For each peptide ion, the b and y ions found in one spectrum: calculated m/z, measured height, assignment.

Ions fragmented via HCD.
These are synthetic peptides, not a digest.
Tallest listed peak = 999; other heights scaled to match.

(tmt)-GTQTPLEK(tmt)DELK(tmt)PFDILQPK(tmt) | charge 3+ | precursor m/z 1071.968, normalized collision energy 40
(287.192, 60) [b1]
(376.276, 260) [y1]
(388.239, 90) [b2]
(473.328, 999) [y2]
(516.298, 200) [b3]
(601.387, 90) [y3]
(617.346, 180) [b4]
(714.909, 110) [b9²⁺]
(772.484, 20) [y9²⁺]
(779.430, 50) [b10²⁺]
(827.555, 70) [y5]
(829.026, 20) [y10²⁺]
(835.972, 30) [b11²⁺]
(893.548, 30) [y11²⁺]
(956.525, 70) [b7]
(1014.601, 120) [b12²⁺]
(1186.703, 130) [y8]
(1194.175, 210) [b15²⁺]
(1250.717, 30) [b16²⁺]
(1307.259, 20) [b17²⁺]
(1313.783, 50) [b8]
(1371.288, 20) [b18²⁺]
(1428.810, 80) [b9]
(1557.852, 40) [b10]

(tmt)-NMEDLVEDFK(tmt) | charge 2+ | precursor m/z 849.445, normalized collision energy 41
(344.213, 460) [b1]
(376.276, 260) [y1]
(475.254, 160) [b2]
(523.344, 569) [y2]
(604.296, 180) [b3]
(638.371, 130) [y3]
(719.323, 999) [b4]
(767.414, 120) [y4]
(832.407, 280) [b5]
(866.482, 70) [y5]
(931.476, 120) [b6]
(979.566, 60) [y6]
(1060.518, 60) [b7]
(1094.593, 30) [y7]
(1175.545, 120) [b8]
(1223.636, 10) [y8]

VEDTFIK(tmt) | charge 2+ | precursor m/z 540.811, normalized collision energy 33
(229.118, 260) [b2]
(344.145, 100) [b3]
(376.276, 999) [y1]
(445.193, 90) [b4]
(489.360, 839) [y2]
(636.428, 280) [y3]
(737.476, 140) [y4]
(852.503, 280) [y5]
(981.545, 30) [y6]

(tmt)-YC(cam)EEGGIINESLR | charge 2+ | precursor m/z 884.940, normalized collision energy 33
(175.119, 999) [y1]
(375.235, 833) [y3]
(393.234, 833) [b1]
(544.291, 166) [y10²⁺]
(553.264, 333) [b2]
(618.321, 166) [y5]
(682.307, 500) [b3]
(811.349, 500) [b4]
(868.371, 166) [b5]
(901.510, 166) [y8]
(925.392, 666) [b6]
(958.532, 833) [y9]
(1038.476, 833) [b7]
(1087.574, 500) [y10]
(1151.560, 333) [b8]
(1216.617, 333) [y11]
(1265.603, 166) [b9]
(1376.647, 666) [y12]
(1394.646, 166) [b10]
(1594.762, 166) [b12]

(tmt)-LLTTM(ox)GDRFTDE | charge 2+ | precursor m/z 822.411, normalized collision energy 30
(148.060, 44) [y1]
(263.087, 67) [y2]
(343.254, 655) [b1]
(364.135, 44) [y3]
(456.338, 411) [b2]
(511.203, 33) [y4]
(557.386, 189) [b3]
(567.313, 144) [b8²⁺]
(640.847, 33) [b9²⁺]
(658.434, 144) [b4]
(667.305, 455) [y5]
(691.371, 67) [b10²⁺]
(748.884, 999) [b11²⁺]
(805.469, 78) [b5]
(839.353, 100) [y7]
(977.518, 133) [b7]
(986.388, 33) [y8]
(1087.436, 44) [y9]
(1188.484, 89) [y10]
(1301.568, 44) [y11]

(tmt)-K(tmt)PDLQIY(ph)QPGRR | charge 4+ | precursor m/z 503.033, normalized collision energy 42
(130.085, 20) [y3³⁺]
(166.114, 20) [y2²⁺]
(175.119, 360) [y1]
(194.624, 20) [y3²⁺]
(243.151, 330) [y4²⁺]
(294.218, 180) [b1²⁺]
(307.180, 40) [y5²⁺]
(400.258, 999) [b3²⁺]
(428.695, 20) [y6²⁺]
(456.800, 290) [b4²⁺]
(485.294, 190) [y4]
(520.829, 719) [b5²⁺]
(577.371, 200) [b6²⁺]
(587.428, 70) [b1]
(605.808, 60) [y9²⁺]
(612.338, 30) [b11³⁺]
(613.353, 60) [y5]
(698.886, 50) [b7²⁺]
(711.848, 50) [y11²⁺]
(762.915, 10) [b8²⁺]
(799.508, 30) [b3]
(856.383, 80) [y6]
(912.592, 20) [b4]
(969.467, 40) [y7]
(1040.651, 10) [b5]

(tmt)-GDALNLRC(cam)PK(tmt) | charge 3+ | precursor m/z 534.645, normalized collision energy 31
(237.168, 170) [y2²⁺]
(287.192, 60) [b1]
(317.183, 70) [y3²⁺]
(376.276, 380) [y1]
(395.234, 50) [y4²⁺]
(402.219, 579) [b2]
(451.776, 90) [y5²⁺]
(473.256, 500) [b3]
(473.328, 999) [y2]
(485.288, 410) [b7²⁺]
(508.797, 50) [y6²⁺]

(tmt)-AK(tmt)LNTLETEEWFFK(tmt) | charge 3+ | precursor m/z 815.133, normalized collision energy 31
(301.207, 30) [b1]
(329.736, 20) [b2²⁺]
(376.276, 300) [y1]
(386.278, 20) [b3²⁺]
(443.300, 80) [b4²⁺]
(493.824, 140) [b5²⁺]
(523.344, 480) [y2]
(550.366, 210) [b6²⁺]
(614.887, 490) [b7²⁺]
(658.465, 20) [b2]
(665.411, 210) [b8²⁺]
(670.413, 470) [y3]
(729.932, 430) [b9²⁺]
(794.453, 999) [b10²⁺]
(856.492, 290) [y4]
(887.493, 260) [b11²⁺]
(961.027, 120) [b12²⁺]
(985.534, 130) [y5]
(1034.561, 40) [b13²⁺]
(1099.724, 20) [b6]
(1114.577, 70) [y6]
(1215.625, 60) [y7]
(1344.667, 30) [y8]
(1458.857, 20) [b9]

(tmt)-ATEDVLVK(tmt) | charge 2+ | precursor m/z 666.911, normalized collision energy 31
(301.207, 330) [b1]
(376.276, 669) [y1]
(402.255, 130) [b2]
(475.344, 330) [y2]
(531.298, 190) [b3]
(588.428, 300) [y3]
(646.325, 999) [b4]
(687.497, 789) [y4]
(745.393, 320) [b5]
(802.524, 230) [y5]
(858.477, 400) [b6]
(931.566, 130) [y6]
(957.545, 400) [b7]
(1032.614, 310) [y7]

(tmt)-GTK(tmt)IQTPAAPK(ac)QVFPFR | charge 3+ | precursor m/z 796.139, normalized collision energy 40
(175.119, 519) [y1]
(287.192, 80) [b1]
(322.187, 80) [y2]
(373.252, 400) [b3²⁺]
(388.239, 130) [b2]
(397.221, 150) [y6²⁺]
(419.240, 430) [y3]
(429.794, 440) [b4²⁺]
(493.824, 999) [b5²⁺]
(544.347, 719) [b6²⁺]
(566.309, 320) [y4]
(592.874, 120) [b7²⁺]
(628.392, 440) [b8²⁺]
(663.911, 460) [b9²⁺]
(665.377, 230) [y5]
(745.497, 170) [b3]
(793.436, 320) [y6]
(858.581, 170) [b4]
(963.541, 220) [y7]
(986.640, 220) [b5]
(1060.594, 819) [y8]
(1087.688, 150) [b6]
(1131.631, 270) [y9]
(1202.668, 130) [y10]
(1299.721, 589) [y11]
(1326.815, 90) [b9]
(1400.769, 120) [y12]
(1528.827, 140) [y13]

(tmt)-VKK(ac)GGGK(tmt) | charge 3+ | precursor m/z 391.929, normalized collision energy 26
(217.152, 10) [y2²⁺]
(245.663, 20) [y3²⁺]
(274.174, 10) [y4²⁺]
(314.223, 400) [b3²⁺]
(342.734, 60) [b4²⁺]
(359.226, 480) [y5²⁺]
(371.245, 50) [b5²⁺]
(376.276, 180) [y1]
(433.297, 170) [y2]
(457.334, 480) [b2]
(490.319, 410) [y3]
(547.340, 999) [y4]
(627.439, 30) [b3]
(717.446, 20) [y5]

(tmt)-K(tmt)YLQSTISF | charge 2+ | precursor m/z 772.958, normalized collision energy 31
(166.086, 40) [y1]
(253.118, 100) [y2]
(496.321, 180) [b4²⁺]
(539.837, 280) [b5²⁺]
(587.428, 60) [b1]
(590.361, 999) [b6²⁺]
(646.903, 579) [b7²⁺]
(690.419, 440) [b8²⁺]
(750.491, 50) [b2]
(863.576, 60) [b3]
(991.634, 90) [b4]
(1078.666, 60) [b5]
(1179.714, 100) [b6]
(1292.798, 30) [b7]